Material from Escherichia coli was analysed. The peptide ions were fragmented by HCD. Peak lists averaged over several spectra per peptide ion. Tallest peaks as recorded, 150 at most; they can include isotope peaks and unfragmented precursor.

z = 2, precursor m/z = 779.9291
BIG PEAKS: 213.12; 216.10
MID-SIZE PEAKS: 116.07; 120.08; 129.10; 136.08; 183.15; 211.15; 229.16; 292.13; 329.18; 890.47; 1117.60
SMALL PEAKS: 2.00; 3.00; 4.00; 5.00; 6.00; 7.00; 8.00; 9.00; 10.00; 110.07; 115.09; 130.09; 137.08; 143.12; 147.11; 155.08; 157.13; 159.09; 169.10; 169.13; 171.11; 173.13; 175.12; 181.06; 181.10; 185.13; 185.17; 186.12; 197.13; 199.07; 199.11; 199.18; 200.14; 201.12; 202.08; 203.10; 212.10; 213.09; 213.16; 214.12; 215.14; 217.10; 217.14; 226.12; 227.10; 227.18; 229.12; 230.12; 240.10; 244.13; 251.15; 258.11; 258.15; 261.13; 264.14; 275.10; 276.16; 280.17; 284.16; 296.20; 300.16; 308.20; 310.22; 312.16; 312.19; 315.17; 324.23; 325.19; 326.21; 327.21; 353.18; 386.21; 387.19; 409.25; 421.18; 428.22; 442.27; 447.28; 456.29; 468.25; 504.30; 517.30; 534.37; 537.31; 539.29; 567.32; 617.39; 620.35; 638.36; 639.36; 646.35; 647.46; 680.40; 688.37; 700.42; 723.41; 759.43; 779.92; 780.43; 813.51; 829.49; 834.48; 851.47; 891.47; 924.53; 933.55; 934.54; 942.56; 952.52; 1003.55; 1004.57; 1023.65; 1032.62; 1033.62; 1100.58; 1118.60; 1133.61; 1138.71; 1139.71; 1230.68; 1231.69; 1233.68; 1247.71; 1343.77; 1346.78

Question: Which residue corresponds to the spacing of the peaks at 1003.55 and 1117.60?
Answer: For a gap of 114.05, the match is asparagine (N), with residue mass 114.04.

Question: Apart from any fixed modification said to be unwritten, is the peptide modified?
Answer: No reportable modification.

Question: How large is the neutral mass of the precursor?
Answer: Multiplying (m/z − 1.00728) by 2 gives a neutral mass of 1557.844 Da.

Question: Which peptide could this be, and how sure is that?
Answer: SQLINLMLELQEK (prob. 0.99)

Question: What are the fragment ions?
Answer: y1-H2O 129.10, y1-NH3 130.09, y1 147.11, b2-NH3 199.07, b2 216.10, b2 iso1 217.10, y2-H2O 258.15, y2 276.16, b3-NH3 312.16, b3 329.18, y3-H2O 386.21, y3-NH3 387.19, b4 442.27, y4 517.30, b5-NH3 539.29, y5 646.35, y6 759.43, y7 890.47, y7 iso1 891.47, y8 1003.55, y8 iso1 1004.57, y9-NH3 1100.58, y9 1117.60, y9 iso1 1118.60, y10 1230.68, y10 iso1 1231.69, y11 1343.77

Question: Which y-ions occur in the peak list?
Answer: y1, y2, y4, y5, y6, y7, y8, y9, y10 and y11.

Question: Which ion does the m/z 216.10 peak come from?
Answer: That peak, m/z 216.10, is b2: the first 2 residues (SQ), charge 1+.

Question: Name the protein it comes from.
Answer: Putrescine export system ATP-binding protein SapF (sapF, P0AAH8), residues 187 to 199.